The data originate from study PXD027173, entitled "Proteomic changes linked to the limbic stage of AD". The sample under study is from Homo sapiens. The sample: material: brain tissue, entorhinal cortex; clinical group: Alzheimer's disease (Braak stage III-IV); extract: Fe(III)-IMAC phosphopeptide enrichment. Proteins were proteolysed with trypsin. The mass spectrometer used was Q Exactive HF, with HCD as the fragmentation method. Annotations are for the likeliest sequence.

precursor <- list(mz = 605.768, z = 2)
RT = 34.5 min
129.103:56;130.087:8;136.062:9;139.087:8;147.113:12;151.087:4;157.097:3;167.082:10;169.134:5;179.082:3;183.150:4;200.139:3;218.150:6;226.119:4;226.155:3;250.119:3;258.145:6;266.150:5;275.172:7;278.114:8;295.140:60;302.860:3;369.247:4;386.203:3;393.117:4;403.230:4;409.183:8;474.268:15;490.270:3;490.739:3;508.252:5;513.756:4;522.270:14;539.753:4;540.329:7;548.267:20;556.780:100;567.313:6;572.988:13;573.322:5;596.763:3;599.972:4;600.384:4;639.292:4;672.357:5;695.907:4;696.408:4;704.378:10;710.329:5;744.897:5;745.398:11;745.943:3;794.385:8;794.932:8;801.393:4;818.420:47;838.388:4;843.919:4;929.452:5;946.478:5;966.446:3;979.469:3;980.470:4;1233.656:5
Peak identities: y1 = 147.113, y2 = 275.172, y3 = 403.230, y4 = 474.268, y6 = 704.378, y7 = 818.420, y8 = 946.478, y9^2+ = 522.270, b3 = 393.117, y1-H2O = 129.103, y1-NH3 = 130.087, y2-NH3 = 258.145, y3-NH3 = 386.203, y7-NH3 = 801.393, y8-NH3 = 929.452, y9-NH3^2+ = 513.756, b2-H3PO4 = 167.082, b3-H3PO4 = 295.140, b4-H3PO4 = 409.183, b5-H3PO4 = 508.252, b6-H3PO4 = 639.292, b7-H3PO4 = 710.329, b8-H3PO4 = 838.388, b9-H3PO4 = 966.446, parent-H3PO4^2+ = 556.780, parent-H2O^2+ = 596.763, PQ internal = 226.119
Matches:
- S(ph)PQNVMAQQK | 0.99
Mods: phosphorylation on S1 | Molecular formula: C46H80N15O19PS | Monoisotopic mass: 1209.5213 Da | Matched intensity: 67% | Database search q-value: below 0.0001 | Source protein: UPF0606 protein KIAA1549L (KIAA1549L, Q6ZVL6) | Position in protein: 1310-1319 | Residues the ladder does not order: V5-M6